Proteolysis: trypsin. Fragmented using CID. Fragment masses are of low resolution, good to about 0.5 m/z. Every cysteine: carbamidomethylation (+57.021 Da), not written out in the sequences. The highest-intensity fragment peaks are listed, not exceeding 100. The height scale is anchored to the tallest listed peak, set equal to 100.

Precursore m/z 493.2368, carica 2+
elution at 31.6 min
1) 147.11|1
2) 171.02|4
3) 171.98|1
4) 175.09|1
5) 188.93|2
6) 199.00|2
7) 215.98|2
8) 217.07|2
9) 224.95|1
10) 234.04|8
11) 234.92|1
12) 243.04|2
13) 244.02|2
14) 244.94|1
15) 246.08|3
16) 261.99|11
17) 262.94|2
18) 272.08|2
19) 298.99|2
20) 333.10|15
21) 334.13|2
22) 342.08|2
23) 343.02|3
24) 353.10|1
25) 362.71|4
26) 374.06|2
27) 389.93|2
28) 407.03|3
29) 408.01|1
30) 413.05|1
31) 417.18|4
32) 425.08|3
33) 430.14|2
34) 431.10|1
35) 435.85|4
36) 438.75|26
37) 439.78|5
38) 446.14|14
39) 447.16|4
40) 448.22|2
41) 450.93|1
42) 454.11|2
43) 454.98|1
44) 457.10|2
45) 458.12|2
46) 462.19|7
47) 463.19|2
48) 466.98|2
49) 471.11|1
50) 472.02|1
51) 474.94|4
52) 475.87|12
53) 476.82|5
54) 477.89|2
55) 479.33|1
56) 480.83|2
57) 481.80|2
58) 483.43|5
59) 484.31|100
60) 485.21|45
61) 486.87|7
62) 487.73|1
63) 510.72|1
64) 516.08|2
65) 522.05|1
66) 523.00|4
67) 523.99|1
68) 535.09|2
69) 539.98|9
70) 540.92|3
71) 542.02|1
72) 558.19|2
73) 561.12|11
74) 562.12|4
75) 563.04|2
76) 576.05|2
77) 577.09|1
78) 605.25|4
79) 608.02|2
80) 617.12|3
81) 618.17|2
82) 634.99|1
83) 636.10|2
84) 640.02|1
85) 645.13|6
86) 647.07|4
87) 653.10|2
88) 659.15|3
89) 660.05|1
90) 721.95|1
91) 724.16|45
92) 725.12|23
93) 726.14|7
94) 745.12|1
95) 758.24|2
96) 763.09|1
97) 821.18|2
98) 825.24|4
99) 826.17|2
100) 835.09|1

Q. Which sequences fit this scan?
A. {"CTYDISVK": "almost certain"}

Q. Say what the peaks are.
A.
234.04,a2
246.08,y2
261.99,b2
333.10,y3
407.03,b3-H2O
425.08,b3
446.14,y4
447.16,y4 13C
484.31,precursor-H2O++
539.98,b4
540.92,b4 13C
561.12,y5
562.12,y5 13C
653.10,b5
724.16,y6
725.12,y6 13C
825.24,y7
826.17,y7 13C

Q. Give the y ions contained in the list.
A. y2, y3, y4, y5, y6 and y7.

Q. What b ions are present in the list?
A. b2, b3, b4 and b5.

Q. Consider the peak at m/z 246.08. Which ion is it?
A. m/z 246.08, ion y2, the last 2 residues (VK), charge 1+.